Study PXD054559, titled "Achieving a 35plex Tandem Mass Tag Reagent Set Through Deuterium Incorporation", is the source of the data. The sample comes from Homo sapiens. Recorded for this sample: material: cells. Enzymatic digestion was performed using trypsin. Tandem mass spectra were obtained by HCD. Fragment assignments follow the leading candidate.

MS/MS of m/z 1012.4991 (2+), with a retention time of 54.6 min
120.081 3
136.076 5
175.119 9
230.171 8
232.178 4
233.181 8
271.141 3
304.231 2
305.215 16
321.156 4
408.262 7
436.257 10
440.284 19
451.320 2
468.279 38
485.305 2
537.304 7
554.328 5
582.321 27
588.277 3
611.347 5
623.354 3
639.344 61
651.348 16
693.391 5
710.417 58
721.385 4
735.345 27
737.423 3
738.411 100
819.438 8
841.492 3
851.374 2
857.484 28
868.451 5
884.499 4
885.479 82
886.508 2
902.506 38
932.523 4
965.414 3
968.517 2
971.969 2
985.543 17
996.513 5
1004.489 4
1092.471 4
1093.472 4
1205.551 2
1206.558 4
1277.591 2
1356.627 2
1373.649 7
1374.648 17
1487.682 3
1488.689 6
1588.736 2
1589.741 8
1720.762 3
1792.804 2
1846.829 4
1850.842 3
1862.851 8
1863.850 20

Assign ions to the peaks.
120.081 [Imm-F], 136.076 [Imm-Y], 175.119 [y1], 305.215 [tag ion], 321.156 [y2-NH3], 408.262 [a1], 436.257 [b1], 537.304 [b2], 588.277 [y4], 623.354 [a3], 651.348 [b3], 735.345 [y5], 819.438 [b5], 932.523 [b6], 1092.471 [y8], 1093.472 [y8 M+1], 1205.551 [y9], 1356.627 [y11-NH3], 1373.649 [y11], 1487.682 [y12], 1588.736 [y13]

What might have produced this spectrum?
[TMTpro]-MTNPAIQNDFSYYR, 0.99

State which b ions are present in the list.
b1, b2, b3, b5 and b6.

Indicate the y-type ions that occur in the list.
y1, y4, y5, y8, y9, y11, y12 and y13.